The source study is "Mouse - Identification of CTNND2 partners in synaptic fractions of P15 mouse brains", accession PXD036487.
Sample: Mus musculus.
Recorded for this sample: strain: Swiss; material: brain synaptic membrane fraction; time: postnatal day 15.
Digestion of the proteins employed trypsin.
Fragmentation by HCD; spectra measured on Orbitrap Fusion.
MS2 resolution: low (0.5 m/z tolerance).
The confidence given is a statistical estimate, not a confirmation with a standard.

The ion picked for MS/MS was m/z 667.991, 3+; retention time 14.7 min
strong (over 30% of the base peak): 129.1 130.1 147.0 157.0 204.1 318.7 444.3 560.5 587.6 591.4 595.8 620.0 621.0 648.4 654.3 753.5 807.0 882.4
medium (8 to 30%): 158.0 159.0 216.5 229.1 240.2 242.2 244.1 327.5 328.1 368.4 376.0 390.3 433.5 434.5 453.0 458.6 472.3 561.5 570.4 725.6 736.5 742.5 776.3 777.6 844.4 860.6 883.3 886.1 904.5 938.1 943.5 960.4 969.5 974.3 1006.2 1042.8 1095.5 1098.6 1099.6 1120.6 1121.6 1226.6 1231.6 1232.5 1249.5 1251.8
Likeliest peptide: RPQANSVESEQKEEWGK
P(correct): 99%
PTMs: none
Elemental formula: C84H132N26O31
Protein's organism: Mus musculus
Residues whose order the peaks leave open: R1-S6
Ions assigned:
- a1 or y1-H2O, 129.1
- y1, 147.0
- y2, 204.1
- y3, 390.3
- b4 or y7 2+, 453.0
- y9 2+, 560.5
- y5, 648.4
- b6, 654.3
- b13 2+, 742.5
- b7, 753.5
- y6, 776.3
- b14 2+, 807.0
- b8, 882.4
- b8 isotope, 883.3
- y7, 904.5
- b9, 969.5
- b10, 1098.6
- b10 isotope, 1099.6
- y9, 1120.6
- y9 isotope, 1121.6
- b11, 1226.6
- y10, 1249.5